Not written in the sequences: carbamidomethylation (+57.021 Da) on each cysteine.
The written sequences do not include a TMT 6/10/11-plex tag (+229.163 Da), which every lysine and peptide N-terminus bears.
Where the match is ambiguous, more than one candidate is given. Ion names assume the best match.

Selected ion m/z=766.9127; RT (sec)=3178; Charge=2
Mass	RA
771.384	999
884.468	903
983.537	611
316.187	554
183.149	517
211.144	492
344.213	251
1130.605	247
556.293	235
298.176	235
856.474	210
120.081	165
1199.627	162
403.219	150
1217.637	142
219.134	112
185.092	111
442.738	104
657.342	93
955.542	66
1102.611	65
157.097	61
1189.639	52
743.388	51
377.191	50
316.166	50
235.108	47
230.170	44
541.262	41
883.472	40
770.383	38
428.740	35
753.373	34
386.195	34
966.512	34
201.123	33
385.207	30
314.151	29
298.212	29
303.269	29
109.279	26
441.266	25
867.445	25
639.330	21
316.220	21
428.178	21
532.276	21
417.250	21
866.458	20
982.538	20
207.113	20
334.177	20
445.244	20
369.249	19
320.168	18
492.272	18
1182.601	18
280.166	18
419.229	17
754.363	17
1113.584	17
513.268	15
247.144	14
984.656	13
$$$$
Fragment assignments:
  219.134 y2
  316.187 y3
  403.219 y4
  344.213 b1
  441.266 b2
  556.293 b3
  657.342 b4
  771.384 b5
  884.468 b6
  983.537 b7
  1130.605 b8
  1217.637 b9
  201.123 y2-H2O
  298.176 y3-H2O
  385.207 y4-H2O
  532.276 y5-H2O
  639.330 b4-H2O
  753.373 b5-H2O
  754.363 b5-NH3
  866.458 b6-H2O
  867.445 b6-NH3
  966.512 b7-NH3
  1113.584 b8-NH3
  1199.627 b9-H2O
  316.220 a1
  743.388 a5
  856.474 a6
  955.542 a7
  1102.611 a8
  1189.639 a9
  157.097 int(SP-CO)
  183.149 int(PL-CO)
  185.092 int(SP)
  207.113 int(FS-CO)
  211.144 int(PL)
  235.108 int(FS)
  247.144 int(VF)
  316.166 int(VFS-H2O)
  334.177 int(VFS)
  428.178 int(PDTN)
  445.244 int(FSPL)
  541.262 int(PDTNI)
  120.081 immonium F
  230.170 whole tag
Leading candidate: NPDTNIVFSPLS - very strong
Calculated mass: 1531.8085 Da; Mass error: +1.5 ppm; Bonds covered: 10 of 11; Observed mass: 1531.811 Da; Specificity: one end was not made by the enzyme

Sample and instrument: Species of origin: Mus musculus. Sample details: strain: NOD; fraction: HiRIEF fraction 02. Protease used: trypsin. Instrument = Q Exactive HF; fragmentation = HCD.